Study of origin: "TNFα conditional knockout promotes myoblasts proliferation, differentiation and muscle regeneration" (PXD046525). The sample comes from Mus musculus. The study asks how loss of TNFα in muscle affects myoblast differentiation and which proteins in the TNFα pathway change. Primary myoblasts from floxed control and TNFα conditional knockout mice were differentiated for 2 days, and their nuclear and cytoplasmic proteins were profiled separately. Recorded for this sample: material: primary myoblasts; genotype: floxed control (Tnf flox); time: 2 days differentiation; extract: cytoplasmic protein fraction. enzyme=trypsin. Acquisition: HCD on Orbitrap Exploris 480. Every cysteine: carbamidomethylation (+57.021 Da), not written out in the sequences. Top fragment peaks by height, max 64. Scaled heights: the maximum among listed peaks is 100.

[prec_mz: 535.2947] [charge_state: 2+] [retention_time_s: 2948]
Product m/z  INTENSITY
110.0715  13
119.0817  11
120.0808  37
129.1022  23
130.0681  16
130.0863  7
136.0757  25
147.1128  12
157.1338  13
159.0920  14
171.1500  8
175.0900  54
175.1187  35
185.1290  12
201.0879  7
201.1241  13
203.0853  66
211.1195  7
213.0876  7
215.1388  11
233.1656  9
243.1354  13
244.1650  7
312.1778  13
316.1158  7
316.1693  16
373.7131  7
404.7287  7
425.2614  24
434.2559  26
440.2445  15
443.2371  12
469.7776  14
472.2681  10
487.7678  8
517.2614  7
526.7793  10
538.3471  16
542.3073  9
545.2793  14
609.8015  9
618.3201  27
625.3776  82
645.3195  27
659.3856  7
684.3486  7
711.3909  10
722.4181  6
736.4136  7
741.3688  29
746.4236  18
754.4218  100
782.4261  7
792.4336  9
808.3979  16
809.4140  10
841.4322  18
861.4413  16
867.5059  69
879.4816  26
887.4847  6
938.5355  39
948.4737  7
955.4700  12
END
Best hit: MALESILHR, 99%
Modified residues: none
Formula: C46H80N14O13S
Calculated mass: 1068.5750 Da
Precursor mass error: -0.1 ppm
Protein match: Epidermal growth factor receptor (Egfr, Q01279)
Position in protein: 883-891
Taxon: Mus musculus
Measured neutral mass: 1068.575 Da
Specificity: one end was not made by the enzyme
Identified fragments: 110.07 [imm. H], 157.13 [int(AL-CO)], 175.09 [a2], 175.12 [y1], 185.13 [int(AL)], 201.12 [int(SI)], 203.09 [b2], 215.14 [int(LE-CO)], 243.14 [int(LE)], 312.18 [y2], 316.17 [b3], 425.26 [y3], 434.26 [y7(2+)], 469.78 [y8(2+)], 526.78 [precursor-NH3(2+)], 538.35 [y4], 625.38 [y5], 736.41 [y6-H2O], 754.42 [y6], 867.51 [y7], 938.54 [y8]